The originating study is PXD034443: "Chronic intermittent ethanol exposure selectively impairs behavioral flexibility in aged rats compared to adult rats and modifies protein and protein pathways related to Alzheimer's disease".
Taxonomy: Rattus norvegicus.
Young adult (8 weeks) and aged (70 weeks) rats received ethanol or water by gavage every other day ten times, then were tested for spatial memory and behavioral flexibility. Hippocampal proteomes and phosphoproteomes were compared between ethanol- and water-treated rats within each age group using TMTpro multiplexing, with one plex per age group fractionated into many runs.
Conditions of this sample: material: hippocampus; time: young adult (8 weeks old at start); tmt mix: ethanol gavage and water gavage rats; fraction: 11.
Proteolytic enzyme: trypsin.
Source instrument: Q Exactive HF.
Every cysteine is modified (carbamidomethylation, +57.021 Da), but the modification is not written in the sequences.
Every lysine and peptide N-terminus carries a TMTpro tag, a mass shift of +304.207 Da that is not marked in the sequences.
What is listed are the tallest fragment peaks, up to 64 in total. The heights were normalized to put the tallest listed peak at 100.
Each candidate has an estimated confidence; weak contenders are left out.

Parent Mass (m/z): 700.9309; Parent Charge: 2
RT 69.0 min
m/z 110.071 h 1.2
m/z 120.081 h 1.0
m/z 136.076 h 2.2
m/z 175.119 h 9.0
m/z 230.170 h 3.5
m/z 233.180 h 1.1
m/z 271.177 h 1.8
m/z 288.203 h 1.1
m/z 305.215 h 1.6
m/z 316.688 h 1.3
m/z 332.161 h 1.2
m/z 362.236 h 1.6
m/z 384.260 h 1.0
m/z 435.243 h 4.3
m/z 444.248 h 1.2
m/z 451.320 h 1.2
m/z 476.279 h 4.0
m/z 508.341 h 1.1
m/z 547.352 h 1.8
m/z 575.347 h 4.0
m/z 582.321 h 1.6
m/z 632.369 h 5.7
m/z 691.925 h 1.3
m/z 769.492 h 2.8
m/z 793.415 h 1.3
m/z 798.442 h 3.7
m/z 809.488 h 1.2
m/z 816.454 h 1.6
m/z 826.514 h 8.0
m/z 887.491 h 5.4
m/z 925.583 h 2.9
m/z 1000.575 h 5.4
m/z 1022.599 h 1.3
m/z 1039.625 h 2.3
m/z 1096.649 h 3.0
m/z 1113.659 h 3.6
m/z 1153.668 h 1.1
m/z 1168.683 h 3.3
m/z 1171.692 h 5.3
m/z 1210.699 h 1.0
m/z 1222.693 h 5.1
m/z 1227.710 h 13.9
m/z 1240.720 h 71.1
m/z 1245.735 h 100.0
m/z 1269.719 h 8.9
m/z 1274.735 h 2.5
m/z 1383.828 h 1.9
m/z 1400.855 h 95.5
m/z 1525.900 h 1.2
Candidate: GNVGPSALLIR
Reliability: 99%
Molecular formula: C56[13C]7H110N16[15N]2O17 | Calculated mass: 1399.8472 Da | Precursor mass error: +0.0 ppm | Explained intensity: 41% | Backbone bonds with an ion: 9 of 10 | Protein: Cortactin-binding protein 2 (Cttnbp2, Q2IBD4) | Location: 342-352 | Organism: Rattus norvegicus | Order taken from the database: P5-S6
Matched peaks: 1400.855 [precursor], 175.119 [y1], 826.514 [y8], 632.369 [b4], 887.491 [b7], 1000.575 [b8], 476.279 [b2], 575.347 [b3], 798.442 [b6-H2O], 1113.659 [b9], 925.583 [y9], 769.492 [y7], 1039.625 [y10], 271.177 [y2-NH3], 547.352 [a3], 362.236 [b1], 816.454 [b6], 305.215 [whole tag], 691.925 [precursor-H2O 2+], 1022.599 [y10-NH3], 809.488 [y8-NH3], 288.203 [y2], 384.260 [y3-NH3]